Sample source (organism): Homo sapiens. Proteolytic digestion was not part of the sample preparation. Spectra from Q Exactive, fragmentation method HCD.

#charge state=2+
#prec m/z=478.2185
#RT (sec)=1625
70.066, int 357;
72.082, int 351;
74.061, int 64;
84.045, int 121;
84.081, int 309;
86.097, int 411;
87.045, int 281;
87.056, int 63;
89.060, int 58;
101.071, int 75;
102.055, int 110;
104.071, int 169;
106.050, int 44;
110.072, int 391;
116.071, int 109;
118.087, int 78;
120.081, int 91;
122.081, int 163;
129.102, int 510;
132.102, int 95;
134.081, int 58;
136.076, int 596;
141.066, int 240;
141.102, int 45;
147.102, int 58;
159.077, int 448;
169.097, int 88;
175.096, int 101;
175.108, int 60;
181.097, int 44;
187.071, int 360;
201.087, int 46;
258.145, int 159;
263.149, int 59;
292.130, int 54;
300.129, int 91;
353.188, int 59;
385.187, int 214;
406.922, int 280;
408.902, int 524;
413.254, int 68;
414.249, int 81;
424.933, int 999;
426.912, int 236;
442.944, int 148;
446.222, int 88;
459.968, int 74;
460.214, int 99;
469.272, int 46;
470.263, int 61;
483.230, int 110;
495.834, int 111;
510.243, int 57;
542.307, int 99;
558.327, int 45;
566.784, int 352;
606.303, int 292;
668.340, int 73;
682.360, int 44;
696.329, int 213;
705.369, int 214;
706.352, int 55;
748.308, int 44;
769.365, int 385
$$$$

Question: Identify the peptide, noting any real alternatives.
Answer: {"GEYQRM[+15.9949]GV": "98%"}

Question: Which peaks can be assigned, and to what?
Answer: 136.076 is imm Y; 159.077 is a2; 769.365 is y6; 187.071 is b2; 72.082 is imm V; 606.303 is y5; 385.187 is y6(2+); 705.369 is y6-CH4SO; 258.145 is y3-CH4SO; 84.045 is imm E-H2O; 102.055 is imm E; 542.307 is y5-CH4SO; 446.222 is prec-CH4SO(2+); 414.249 is y4-CH4SO; 118.087 is y1; 101.071 is imm Q; 175.108 is y2; 353.188 is y6-CH4SO(2+)

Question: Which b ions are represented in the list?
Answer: b2.

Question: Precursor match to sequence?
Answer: The calculated m/z equals 478.2187; accordingly, the error equals -0.5 ppm.

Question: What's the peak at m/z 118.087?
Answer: The ion observed at m/z 118.087 is y1. It represents the last residue (V), charge 1+.